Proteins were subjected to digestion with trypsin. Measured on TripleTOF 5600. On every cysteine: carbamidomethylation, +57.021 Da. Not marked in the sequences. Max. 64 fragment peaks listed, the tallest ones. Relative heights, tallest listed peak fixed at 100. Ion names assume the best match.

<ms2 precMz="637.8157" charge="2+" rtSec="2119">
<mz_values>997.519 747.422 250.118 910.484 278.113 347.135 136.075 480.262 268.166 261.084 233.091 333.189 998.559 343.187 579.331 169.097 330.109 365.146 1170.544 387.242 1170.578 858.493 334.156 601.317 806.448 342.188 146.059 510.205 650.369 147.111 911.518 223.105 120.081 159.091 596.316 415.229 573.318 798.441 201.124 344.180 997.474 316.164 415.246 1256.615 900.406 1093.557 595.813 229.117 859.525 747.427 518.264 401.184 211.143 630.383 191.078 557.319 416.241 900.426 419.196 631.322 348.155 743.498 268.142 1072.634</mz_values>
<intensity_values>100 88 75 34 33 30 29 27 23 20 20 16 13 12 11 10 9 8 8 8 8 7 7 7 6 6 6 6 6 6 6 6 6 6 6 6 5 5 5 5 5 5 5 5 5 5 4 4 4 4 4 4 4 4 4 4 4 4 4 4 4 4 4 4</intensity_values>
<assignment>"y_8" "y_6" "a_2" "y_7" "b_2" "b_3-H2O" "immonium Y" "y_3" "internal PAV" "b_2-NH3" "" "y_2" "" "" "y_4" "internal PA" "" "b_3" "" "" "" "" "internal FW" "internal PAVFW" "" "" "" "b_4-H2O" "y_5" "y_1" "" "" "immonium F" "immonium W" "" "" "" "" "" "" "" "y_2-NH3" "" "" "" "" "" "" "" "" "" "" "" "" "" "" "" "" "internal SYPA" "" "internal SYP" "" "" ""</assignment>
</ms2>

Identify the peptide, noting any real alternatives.
NYSYPAVFWK
Estimated probability: 99%
Close rivals: -

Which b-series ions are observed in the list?
b2 and b3.

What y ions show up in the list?
y1, y2, y3, y4, y5, y6, y7 and y8.